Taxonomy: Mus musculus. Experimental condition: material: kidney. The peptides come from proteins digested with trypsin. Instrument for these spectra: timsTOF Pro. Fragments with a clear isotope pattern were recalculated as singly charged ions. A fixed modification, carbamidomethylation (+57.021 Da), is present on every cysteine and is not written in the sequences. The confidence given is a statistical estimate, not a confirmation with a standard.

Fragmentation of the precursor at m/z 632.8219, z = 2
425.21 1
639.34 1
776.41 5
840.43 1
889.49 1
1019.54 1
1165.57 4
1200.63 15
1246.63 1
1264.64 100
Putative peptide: VM[+15.9949]ELHK[+86.0368]SYR - about even
Measured neutral mass: 1263.629 Da
Peak annotations: 425.21 (y3), 639.34 (y4), 776.41 (y5), 889.49 (y6), 1165.57 (y8), 840.43 (b6), 1264.64 (p)